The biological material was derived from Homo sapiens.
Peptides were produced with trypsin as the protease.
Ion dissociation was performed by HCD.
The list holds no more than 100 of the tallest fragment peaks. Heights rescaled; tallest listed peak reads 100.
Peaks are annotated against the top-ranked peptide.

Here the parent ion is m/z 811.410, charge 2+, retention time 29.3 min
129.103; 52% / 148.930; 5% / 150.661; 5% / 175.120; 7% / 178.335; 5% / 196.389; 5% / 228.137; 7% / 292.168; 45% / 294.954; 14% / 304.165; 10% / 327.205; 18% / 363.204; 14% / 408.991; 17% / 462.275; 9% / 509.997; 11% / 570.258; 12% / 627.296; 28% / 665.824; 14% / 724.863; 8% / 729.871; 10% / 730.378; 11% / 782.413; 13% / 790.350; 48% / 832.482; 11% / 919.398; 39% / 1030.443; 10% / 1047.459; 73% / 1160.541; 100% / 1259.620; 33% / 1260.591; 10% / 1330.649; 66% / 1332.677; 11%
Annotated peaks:
175.120: y1 +R
304.165: y2 +E
570.258: y4 +HE
627.296: y5 +G
790.350: y6 +Y
919.398: y7 +E
1047.459: y8 +Q
1160.541: y9 +L
1259.620: y10 +V
1330.649: y11 +A
665.824: y11^2+
729.871: y12^2+ +K
292.168: b2 +YK
363.204: b3 +A
462.275: b4 +V
1030.443: y8-NH3
730.378: y12^2+ isotope
Best hit: YKAVLQEYGHEER
How sure: high
Other candidates: nothing close
Modifications: none
Theoretical neutral mass: 1620.7896 Da
Explained intensity: 73%
Bonds covered: 11 of 12
Species: Homo sapiens
Residues the ladder does not order: H10-E11